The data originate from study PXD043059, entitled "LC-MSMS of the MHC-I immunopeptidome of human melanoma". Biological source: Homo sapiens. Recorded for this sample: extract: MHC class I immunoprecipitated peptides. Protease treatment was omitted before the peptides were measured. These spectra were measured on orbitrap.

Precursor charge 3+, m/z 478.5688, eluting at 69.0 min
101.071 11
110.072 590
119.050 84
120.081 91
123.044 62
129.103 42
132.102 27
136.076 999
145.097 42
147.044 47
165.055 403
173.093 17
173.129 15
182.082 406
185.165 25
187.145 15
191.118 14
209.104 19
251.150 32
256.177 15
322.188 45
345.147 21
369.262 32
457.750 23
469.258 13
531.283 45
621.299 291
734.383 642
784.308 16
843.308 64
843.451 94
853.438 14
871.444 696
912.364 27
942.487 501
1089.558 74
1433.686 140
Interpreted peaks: 182.08 is y1 +Y; 345.15 is y2 +Y; 256.18 is b2 +RV; 621.30 is b5 +YSD; 734.38 is b6 +L; 871.44 is b7 +H; 942.49 is b8 +A; 1089.56 is b9 +F; 120.08 is b2-NH3++; 853.44 is b7-H2O; 843.45 is a7; 1433.69 is parent; 209.10 is HA internal; 251.15 is LH internal; 322.19 is LHA internal; 469.26 is LHAF internal; 110.07 is imm. H; 136.08 is imm. Y
Best candidate: RVYSDLHAFYY
Probability correct: 99%
Calculated mass: 1432.6776 Da
Error: +4.9 ppm
Cleavages seen: 7 of 10
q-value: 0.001
Observed mass: 1432.685 Da